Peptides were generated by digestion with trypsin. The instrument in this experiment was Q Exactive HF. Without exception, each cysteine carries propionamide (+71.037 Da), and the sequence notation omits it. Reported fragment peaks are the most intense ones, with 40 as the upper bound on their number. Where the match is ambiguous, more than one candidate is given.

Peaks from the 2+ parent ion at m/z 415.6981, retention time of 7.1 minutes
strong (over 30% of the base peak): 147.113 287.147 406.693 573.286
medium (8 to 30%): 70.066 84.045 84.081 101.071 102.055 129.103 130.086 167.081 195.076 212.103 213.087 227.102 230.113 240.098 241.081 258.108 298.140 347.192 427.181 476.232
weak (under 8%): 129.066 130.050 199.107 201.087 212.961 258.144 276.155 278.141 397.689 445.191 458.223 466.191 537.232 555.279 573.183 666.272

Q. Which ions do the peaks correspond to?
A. immonium P (70.066), immonium E-H2O (84.045), immonium K-NH3 (84.081), a1 (101.071), immonium E (102.055), y1-H2O (129.103), y1-NH3 (130.086), y1 (147.113), internal EP-CO (199.107), internal EA (201.087), internal EP (227.102), a2 (230.113), b2-H2O (240.098), b2-NH3 (241.081), b2 (258.108), y2-H2O (258.144), y2 (276.155), y5-H2O(2+) (278.141), y5(2+) (287.147), internal PEA (298.140), y3 (347.192), prec-H2O(2+) (406.693), internal EPEA (427.181), y4-H2O (458.223), b4-H2O (466.191), y4 (476.232), b5-H2O (537.232), y5-H2O (555.279), y5 (573.286), b6-H2O (666.272)

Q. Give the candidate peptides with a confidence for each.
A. QEPEAEK [firm]